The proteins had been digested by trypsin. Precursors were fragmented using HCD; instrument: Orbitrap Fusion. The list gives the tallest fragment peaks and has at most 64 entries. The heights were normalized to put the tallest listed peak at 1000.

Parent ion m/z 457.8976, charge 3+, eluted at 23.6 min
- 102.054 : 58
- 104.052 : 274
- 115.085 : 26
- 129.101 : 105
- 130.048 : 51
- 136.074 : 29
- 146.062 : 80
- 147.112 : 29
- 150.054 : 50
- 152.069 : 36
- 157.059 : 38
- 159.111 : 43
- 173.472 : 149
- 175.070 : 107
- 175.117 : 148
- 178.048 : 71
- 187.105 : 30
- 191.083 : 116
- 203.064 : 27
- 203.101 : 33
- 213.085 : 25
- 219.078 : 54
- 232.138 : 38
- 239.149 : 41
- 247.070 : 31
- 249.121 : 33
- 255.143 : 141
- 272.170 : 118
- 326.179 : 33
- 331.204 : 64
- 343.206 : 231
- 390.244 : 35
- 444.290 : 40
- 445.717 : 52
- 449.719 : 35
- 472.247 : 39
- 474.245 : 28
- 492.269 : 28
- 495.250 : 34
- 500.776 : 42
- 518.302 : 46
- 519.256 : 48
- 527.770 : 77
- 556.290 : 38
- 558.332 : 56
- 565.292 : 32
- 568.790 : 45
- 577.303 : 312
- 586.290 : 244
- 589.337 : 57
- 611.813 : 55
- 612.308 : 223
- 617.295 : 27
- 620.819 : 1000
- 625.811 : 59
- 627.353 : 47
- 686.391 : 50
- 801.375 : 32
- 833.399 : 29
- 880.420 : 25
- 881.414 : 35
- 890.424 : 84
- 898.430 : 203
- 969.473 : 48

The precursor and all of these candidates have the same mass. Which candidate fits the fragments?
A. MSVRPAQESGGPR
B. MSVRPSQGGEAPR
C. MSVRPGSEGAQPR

It's B: MSVRPSQGGEAPR. The counts of b and y ions that match are 10 for A, 13 for B and 10 for C.

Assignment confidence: 99%
Identified fragments: 175.12 -> y1, 272.17 -> y2, 343.21 -> y3, 472.25 -> y4, 586.29 -> y6, 801.38 -> y8, 898.43 -> y9, 449.72 -> y9^2, 527.77 -> y10^2, 577.30 -> y11^2, 620.82 -> y12^2, 219.08 -> b2, 474.25 -> b4, 255.14 -> y2-NH3, 326.18 -> y3-NH3, 880.42 -> y9-H2O, 519.26 -> y10-NH3^2, 568.79 -> y11-NH3^2, 611.81 -> y12-H2O^2, 612.31 -> y12-NH3^2, 191.08 -> a2, 159.11 -> internal SV-CO, 187.11 -> internal SV, 102.05 -> immonium E, 104.05 -> immonium M